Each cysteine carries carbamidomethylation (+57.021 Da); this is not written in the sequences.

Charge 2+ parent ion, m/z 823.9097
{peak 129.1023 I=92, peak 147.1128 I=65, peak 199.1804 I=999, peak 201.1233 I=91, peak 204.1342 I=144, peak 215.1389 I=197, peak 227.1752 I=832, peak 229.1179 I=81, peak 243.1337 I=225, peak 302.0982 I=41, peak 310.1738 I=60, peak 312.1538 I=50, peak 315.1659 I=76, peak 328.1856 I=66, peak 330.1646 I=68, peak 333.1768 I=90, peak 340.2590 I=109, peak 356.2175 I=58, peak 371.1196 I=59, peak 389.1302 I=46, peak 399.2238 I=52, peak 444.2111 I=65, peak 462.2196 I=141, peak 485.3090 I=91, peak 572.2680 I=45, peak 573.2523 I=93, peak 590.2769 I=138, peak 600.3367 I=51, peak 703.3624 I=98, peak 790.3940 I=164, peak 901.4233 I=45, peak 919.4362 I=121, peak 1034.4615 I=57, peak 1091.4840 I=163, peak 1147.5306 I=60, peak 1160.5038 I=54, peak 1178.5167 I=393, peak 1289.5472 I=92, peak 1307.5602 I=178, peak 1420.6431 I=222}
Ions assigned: 129.1023 y1-18, 147.1128 y1, 199.1804 a2, 201.1233 SL internal, 204.1342 y2, 215.1389 LE-28 internal, 227.1752 b2, 243.1337 LE internal, 302.0982 GDE internal, 312.1538 LES-18 internal, 315.1659 y3-18, 330.1646 LES internal, 333.1768 y3, 340.2590 b3, 356.2175 ILE internal, 389.1302 ESGD internal, 444.2111 y4-18, 462.2196 y4, 572.2680 y5-18, 573.2523 y5-17, 590.2769 y5, 703.3624 y6, 790.3940 y7, 901.4233 y8-18, 919.4362 y8, 1034.4615 y9, 1091.4840 y10, 1160.5038 y11-18, 1178.5167 y11, 1289.5472 y12-18, 1307.5602 y12, 1420.6431 y13
Top hit: IILESGDESLQEEGK (99%)
PTMs: none
Error: +0.1 ppm
Matched intensity: 91%
Backbone bonds with an ion: 13 of 14
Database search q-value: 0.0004
Measured neutral mass: 1645.805 Da

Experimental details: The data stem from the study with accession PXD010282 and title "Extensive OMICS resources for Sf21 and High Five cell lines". Species listed for the study: Spodoptera frugiperda and Trichoplusia ni. Conditions of this sample: strain: Sf21; material: cells; extract: tryptic peptides, high pH reversed-phase prefractionated; method: MaxQuant Andromeda peak list, HCD FTMS. Digestion protease: trypsin. Fragments with a clear isotope pattern were recalculated as singly charged ions.